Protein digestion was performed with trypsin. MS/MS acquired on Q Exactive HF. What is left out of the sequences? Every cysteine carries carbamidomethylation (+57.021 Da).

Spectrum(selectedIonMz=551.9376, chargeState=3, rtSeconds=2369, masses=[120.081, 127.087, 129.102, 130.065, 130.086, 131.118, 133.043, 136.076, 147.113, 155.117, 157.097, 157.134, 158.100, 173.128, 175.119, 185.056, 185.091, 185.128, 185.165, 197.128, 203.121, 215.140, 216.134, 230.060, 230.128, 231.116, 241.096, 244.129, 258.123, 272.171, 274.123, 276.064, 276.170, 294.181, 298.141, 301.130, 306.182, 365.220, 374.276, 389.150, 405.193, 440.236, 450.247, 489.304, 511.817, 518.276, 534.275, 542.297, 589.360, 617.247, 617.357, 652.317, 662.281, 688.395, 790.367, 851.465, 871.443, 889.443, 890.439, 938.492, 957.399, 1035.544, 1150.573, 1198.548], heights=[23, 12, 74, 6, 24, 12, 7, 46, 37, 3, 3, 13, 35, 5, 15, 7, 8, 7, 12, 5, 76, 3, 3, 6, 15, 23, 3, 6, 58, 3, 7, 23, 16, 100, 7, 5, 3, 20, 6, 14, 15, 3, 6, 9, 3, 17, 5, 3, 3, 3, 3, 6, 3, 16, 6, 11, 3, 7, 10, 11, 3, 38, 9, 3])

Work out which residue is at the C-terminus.
Lysine [K].

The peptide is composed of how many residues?
Residue count: 14.

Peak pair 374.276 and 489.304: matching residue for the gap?
For a gap of 115.028, the match is aspartate (D), with residue mass 115.027.

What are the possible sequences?
1. MVICDPSYAQDKVK	high, 99%

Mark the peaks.
129.102 y1-H2O | 130.086 y1-NH3 | 133.043 immonium C(cam) | 136.076 immonium Y | 147.113 y1 | 203.121 a2 | 231.116 b2 | 374.276 y3 | 389.150 internal ICD | 489.304 y4 | 518.276 y9^2 | 617.357 y5 | 662.281 internal PSYAQD | 688.395 y6 | 851.465 y7 | 938.492 y8 | 1035.544 y9 | 1150.573 y10

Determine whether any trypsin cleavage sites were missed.
The number of missed sites is 1: after K12.

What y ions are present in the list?
y1, y3, y4, y5, y6, y7, y8, y9 and y10.